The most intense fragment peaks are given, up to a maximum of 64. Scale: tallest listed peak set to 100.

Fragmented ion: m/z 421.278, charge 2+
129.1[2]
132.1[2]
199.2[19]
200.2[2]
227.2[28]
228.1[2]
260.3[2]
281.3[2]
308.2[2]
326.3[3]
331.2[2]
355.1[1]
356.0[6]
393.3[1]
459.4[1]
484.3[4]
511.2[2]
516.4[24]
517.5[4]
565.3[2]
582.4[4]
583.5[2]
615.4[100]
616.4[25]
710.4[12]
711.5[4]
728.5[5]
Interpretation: ILVGQAKL - 99%
Mods: none
Calculated monoisotopic mass: 840.5433 Da
Share of listed intensity explained: 88%
Bonds covered: 5 of 7
Protein: C4b-binding protein alpha chain (C4BPA, P04003)
Precursor neutral mass: 840.541 Da
Residues the ladder does not order: G4-A6
Interpreted peaks: 132.1 (y1), 199.2 (a2), 227.2 (b2), 260.3 (y2), 308.2 (b3-H2O), 326.3 (b3), 516.4 (y5), 517.5 (y5 13C), 565.3 (b6-NH3), 582.4 (b6), 583.5 (b6 13C), 615.4 (y6), 616.4 (y6 13C), 710.4 (b7), 728.5 (y7)

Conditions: Sample: Homo sapiens. The sample: material: plasma; extract: pull-down eluate, SDS-PAGE gel band, trypsin and chymotrypsin in-gel digest; fraction: gel spot 14. Proteins were cut into peptides with chymotrypsin. Which instrument and fragmentation? LTQ Orbitrap and CID. Low-resolution MS/MS; allow 0.5 m/z on fragment masses.